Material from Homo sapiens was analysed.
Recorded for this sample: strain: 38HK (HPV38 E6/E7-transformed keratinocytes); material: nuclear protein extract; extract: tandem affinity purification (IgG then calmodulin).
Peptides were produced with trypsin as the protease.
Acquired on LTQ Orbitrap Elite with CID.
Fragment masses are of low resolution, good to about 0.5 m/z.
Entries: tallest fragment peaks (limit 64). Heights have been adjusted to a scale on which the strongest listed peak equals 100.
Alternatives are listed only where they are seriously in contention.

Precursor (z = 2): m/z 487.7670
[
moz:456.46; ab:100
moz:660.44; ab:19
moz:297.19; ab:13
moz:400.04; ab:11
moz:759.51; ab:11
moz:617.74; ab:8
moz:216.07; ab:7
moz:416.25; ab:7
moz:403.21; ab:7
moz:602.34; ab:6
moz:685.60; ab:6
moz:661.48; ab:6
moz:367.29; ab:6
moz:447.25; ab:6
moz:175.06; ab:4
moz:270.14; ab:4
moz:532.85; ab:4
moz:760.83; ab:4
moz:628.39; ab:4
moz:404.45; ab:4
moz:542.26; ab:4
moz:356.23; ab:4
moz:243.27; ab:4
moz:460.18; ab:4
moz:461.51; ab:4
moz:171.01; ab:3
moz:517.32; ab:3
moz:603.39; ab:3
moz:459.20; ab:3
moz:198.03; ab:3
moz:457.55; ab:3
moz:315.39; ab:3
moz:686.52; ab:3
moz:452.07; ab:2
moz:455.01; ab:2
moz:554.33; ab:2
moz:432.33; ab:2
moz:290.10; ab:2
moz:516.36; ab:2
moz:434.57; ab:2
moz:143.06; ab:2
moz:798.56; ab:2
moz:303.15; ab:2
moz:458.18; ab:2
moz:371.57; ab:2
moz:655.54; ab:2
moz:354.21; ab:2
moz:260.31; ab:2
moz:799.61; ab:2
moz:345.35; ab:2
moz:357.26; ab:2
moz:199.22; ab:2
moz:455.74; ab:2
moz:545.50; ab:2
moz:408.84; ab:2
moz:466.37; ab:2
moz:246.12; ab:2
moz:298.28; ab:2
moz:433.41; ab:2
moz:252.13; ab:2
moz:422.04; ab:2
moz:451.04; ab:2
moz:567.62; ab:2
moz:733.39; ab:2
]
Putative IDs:
1) [+57.0215]-GTVGSILDR: 0.65
Measured neutral mass: 973.519 Da
Assignments:
660.44: y6
297.19: b3-18
759.51: y7
216.07: b2
403.21: y3
685.60: b7
661.48: y6 13C
175.06: y1
459.20: b5
198.03: b2-18
315.39: b3
686.52: b7 13C
554.33: b6-18
290.10: y2
516.36: y4